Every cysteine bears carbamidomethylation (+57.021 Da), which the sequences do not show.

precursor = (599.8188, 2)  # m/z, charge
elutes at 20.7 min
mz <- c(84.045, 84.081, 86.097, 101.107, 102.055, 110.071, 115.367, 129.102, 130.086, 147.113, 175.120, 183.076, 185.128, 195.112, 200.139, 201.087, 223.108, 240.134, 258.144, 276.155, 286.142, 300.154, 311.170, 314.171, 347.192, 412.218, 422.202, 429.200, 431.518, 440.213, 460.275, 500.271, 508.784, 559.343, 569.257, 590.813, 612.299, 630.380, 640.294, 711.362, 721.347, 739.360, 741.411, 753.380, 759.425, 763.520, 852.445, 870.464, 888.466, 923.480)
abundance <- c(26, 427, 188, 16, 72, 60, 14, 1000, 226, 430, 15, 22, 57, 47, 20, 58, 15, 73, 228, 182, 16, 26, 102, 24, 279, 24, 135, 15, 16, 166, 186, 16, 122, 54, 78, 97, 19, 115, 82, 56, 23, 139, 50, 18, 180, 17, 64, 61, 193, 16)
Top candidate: [Gln->pyro-Glu]-QAKEEAVLAEK [0.99]
Modified residues: cyclisation to pyroglutamate on the N-terminus; Molecular formula: C52H87N13O19; Monoisotopic mass: 1197.6241 Da; Precursor mass error: -0.9 ppm; Intensity explained: 95%; Backbone bonds with an ion: 9 of 10; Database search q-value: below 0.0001; Species: Caulobacter vibrioides; Neutral mass: 1197.623 Da; Residues whose order the peaks leave open: Q1-A2
Assigned peaks: 129.102 (y1-H2O), 147.113 (y1), 84.081 (K-NH3 immonium), 347.192 (y3), 258.144 (y2-H2O), 130.086 (y1-NH3), 888.466 (y8), 86.097 (L/I immonium), 460.275 (y4), 276.155 (y2), 759.425 (y7), 440.213 (b4), 739.360 (b7), 422.202 (b4-H2O), 508.784 (y9 2+), 630.380 (y6), 311.170 (b3), 590.813 (p-H2O 2+), 640.294 (b6), 569.257 (b5), 102.055 (E immonium), 852.445 (b8), 870.464 (y8-H2O), 201.087 (internal EA), 185.128 (internal LA), 711.362 (a7), 559.343 (y5), 741.411 (y7-H2O), 300.154 (internal EAV), 84.045 (a1), 412.218 (a4), 314.171 (internal LAE), 721.347 (b7-H2O), 183.076 (b2), 200.139 (internal AK), 612.299 (a6), 500.271 (y9-NH3 2+), 923.480 (b9), 101.107 (K immonium), 429.200 (internal EEAV)

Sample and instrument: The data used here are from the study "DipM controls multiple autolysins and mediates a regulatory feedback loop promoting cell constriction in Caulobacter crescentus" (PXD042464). The sample material stems from Caulobacter vibrioides. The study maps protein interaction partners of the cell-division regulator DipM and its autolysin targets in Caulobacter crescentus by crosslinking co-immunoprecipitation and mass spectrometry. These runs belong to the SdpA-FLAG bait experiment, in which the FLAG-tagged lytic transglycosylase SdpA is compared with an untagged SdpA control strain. Conditions of this sample: strain: NA1000 derivative; material: cells; extract: anti-FLAG co-immunoprecipitation after formaldehyde crosslinking. Protease for the digest: trypsin. Instrument used: Q Exactive Plus. Fragmentation used: HCD.